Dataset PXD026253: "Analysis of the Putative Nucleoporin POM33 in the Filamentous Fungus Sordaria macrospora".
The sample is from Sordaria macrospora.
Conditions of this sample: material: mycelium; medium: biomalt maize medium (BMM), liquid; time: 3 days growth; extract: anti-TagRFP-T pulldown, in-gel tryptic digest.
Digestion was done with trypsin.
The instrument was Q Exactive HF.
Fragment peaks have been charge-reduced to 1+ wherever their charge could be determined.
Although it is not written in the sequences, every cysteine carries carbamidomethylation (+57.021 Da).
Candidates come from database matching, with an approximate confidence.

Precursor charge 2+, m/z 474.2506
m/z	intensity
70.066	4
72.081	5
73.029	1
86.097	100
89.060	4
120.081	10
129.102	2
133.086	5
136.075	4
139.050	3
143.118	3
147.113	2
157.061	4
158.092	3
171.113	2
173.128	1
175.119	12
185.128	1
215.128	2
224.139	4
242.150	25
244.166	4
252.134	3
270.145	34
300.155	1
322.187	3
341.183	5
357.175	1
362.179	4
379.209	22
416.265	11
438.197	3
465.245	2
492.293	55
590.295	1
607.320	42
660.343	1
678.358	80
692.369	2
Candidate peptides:
1. (fo)-AGLADLGFR (0.85)
Monoisotopic mass: 946.4872 Da; Mass error: -0.6 ppm; Matched intensity: 89%; Source protein: Alpha-1,4 glucan phosphorylase (SMACR_09126, A0A8S8ZGG3); Protein's organism: Sordaria macrospora; Precursor neutral mass: 946.487 Da
Fragment ions: 175.119 (y1), 322.187 (y2), 379.209 (y3), 492.293 (y4), 607.320 (y5), 678.358 (y6), 157.061 (b2), 270.145 (b3), 341.183 (b4), 158.092 (y1-NH3), 362.179 (y3-NH3), 590.295 (y5-NH3), 660.343 (y6-H2O), 139.050 (b2-H2O), 252.134 (b3-H2O), 438.197 (b5-H2O), 242.150 (a3), 465.245 (precursor-H2O 2+), 143.118 (int(GL-CO)), 171.113 (int(GL)), 185.128 (int(LA)), 300.155 (int(LAD)), 357.175 (int(GLAD)), 86.097 (imm. L/I), 120.081 (imm. F)